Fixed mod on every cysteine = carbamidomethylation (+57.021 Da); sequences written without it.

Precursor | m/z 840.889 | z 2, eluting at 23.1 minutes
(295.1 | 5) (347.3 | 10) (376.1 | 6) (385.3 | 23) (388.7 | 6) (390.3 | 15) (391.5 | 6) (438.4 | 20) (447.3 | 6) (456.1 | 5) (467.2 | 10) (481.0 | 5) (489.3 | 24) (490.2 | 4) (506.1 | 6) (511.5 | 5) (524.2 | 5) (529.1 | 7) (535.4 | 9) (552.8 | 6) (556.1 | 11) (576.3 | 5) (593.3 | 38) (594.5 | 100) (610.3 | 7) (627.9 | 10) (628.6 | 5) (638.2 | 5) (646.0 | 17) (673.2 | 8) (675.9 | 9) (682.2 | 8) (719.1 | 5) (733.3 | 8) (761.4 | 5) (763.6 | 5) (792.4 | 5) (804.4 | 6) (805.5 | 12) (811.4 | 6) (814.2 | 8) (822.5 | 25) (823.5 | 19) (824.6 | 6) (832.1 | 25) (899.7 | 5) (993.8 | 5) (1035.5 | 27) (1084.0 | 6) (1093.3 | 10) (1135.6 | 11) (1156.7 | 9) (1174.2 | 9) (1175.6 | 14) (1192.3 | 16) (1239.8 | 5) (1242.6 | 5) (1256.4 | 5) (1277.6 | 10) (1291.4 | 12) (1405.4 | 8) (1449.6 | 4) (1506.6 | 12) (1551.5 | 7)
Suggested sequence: ACATEISDNMVVNTR (confidence 99%)
PTMs: only the fixed ones
Monoisotopic mass: 1679.7607 Da
Intensity explained: 30%
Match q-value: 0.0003
Protein match: Molybdopterin-dependent oxidoreductase (FXB42_01835, A0A5D0WW32)
Residues the ladder does not order: A3-T4, E5-I6, D8-N9
Matched peaks:
(295.1 | 5)[?] (347.3 | 10)[?] (376.1 | 6)[a4] (385.3 | 23)[?] (388.7 | 6)[?] (390.3 | 15)[y3] (391.5 | 6)[?] (438.4 | 20)[?] (447.3 | 6)[?] (456.1 | 5)[?] (467.2 | 10)[?] (481.0 | 5)[?] (489.3 | 24)[y4] (490.2 | 4)[y4 isotope] (506.1 | 6)[?] (511.5 | 5)[?] (524.2 | 5)[?] (529.1 | 7)[?] (535.4 | 9)[?] (552.8 | 6)[?] (556.1 | 11)[?] (576.3 | 5)[?] (593.3 | 38)[?] (594.5 | 100)[?] (610.3 | 7)[?] (627.9 | 10)[?] (628.6 | 5)[?] (638.2 | 5)[?] (646.0 | 17)[b6] (673.2 | 8)[?] (675.9 | 9)[?] (682.2 | 8)[?] (719.1 | 5)[y6] (733.3 | 8)[b7] (761.4 | 5)[?] (763.6 | 5)[?] (792.4 | 5)[?] (804.4 | 6)[?] (805.5 | 12)[y14++] (811.4 | 6)[?] (814.2 | 8)[?] (822.5 | 25)[?] (823.5 | 19)[?] (824.6 | 6)[?] (832.1 | 25)[prec-H2O++] (899.7 | 5)[?] (993.8 | 5)[?] (1035.5 | 27)[y9] (1084.0 | 6)[?] (1093.3 | 10)[b10] (1135.6 | 11)[?] (1156.7 | 9)[?] (1174.2 | 9)[?] (1175.6 | 14)[?] (1192.3 | 16)[b11] (1239.8 | 5)[?] (1242.6 | 5)[?] (1256.4 | 5)[?] (1277.6 | 10)[y11] (1291.4 | 12)[b12] (1405.4 | 8)[b13] (1449.6 | 4)[y13] (1506.6 | 12)[b14] (1551.5 | 7)[?]

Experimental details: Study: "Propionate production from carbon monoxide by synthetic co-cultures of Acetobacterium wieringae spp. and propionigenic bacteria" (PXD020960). The study covers Acetobacterium wieringae and Anaerotignum neopropionicum DSM 3847. enzyme=trypsin. Instrument: LTQ Orbitrap; fragmentation: CID. The fragment scans are low resolution (about ±0.5 m/z).